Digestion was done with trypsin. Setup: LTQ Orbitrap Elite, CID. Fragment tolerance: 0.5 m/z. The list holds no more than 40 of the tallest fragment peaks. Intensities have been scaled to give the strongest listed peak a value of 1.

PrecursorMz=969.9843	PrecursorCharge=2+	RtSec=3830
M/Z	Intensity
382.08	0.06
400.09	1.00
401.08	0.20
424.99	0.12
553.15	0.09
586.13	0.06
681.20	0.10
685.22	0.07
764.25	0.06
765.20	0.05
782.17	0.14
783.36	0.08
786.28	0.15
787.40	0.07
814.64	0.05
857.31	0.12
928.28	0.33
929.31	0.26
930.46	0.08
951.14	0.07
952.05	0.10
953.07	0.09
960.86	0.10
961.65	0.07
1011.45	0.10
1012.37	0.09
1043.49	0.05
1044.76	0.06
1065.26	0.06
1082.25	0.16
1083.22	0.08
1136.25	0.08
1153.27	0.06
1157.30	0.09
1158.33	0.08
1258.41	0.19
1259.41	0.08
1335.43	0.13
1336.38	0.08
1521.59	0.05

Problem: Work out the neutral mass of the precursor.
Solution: 1937.954 Da; that is (m/z − 1.00728) times 2.

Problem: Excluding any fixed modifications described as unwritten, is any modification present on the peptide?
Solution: Yes, the peptide carries cyclisation to pyroglutamate on the N-terminus.

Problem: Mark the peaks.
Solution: {"400.09": "y(3) +PRK", "586.13": "y(5) +AD", "685.22": "y(6) +V", "786.28": "y(7) +T", "857.31": "y(8) +A", "928.28": "y(9) +A", "1043.49": "y(10) +D", "1157.30": "y(11) +N", "1258.41": "y(12) +T", "814.64": "y(15) 2+ +LQQ", "424.99": "b(4)", "553.15": "b(5) +Q", "681.20": "b(6) +Q", "782.17": "b(7) +T", "1011.45": "b(9) +ND", "1082.25": "b(10) +A", "1153.27": "b(11) +A", "382.08": "y(3)-H2O", "764.25": "b(7)-H2O", "1065.26": "b(10)-NH3", "1136.25": "b(11)-NH3", "1335.43": "b(13)-H2O", "1521.59": "b(15)-H2O", "960.86": "precursor-H2O 2+", "401.08": "y(3) M+1", "783.36": "b(7) M+1", "787.40": "y(7) M+1", "1083.22": "b(10) M+1", "1158.33": "y(11) M+1", "1259.41": "y(12) M+1"}

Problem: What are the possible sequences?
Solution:
- [Gln->pyro-Glu]-QAELQQTNDAATVADPRK, probability 99%

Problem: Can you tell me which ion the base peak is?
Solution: For m/z 400.09, the assignment is y(3): the last 3 residues (PRK), charge 1+.